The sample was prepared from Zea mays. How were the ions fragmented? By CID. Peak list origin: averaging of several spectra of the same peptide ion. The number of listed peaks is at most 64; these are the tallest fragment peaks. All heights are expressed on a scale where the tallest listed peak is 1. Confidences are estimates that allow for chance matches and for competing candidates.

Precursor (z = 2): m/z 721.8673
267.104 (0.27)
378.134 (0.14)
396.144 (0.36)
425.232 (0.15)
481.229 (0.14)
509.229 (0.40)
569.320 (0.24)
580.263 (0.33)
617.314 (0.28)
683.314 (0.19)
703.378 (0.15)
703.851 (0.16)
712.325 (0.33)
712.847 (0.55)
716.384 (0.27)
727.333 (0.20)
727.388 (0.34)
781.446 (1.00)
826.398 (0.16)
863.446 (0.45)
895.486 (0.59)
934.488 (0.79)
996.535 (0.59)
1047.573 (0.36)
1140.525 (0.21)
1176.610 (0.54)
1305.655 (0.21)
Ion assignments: y5 (617.314); y6 +V (716.384); y7 +F (863.446); y8 +A (934.488); y9 +I (1047.573); y10 +E (1176.610); y11 +E (1305.655); b2 +HE (267.104); b3 +E (396.144); b4 +I (509.229); b5 +A (580.263); b6 +F (727.333); b7 +V (826.398); b3-H2O (378.134); a4 (481.229); precursor-H2O++ (712.847)
Possible peptides:
1. HEEIAFVEEIAR	99%
Modifications: none
Molecular formula: C64H99N17O21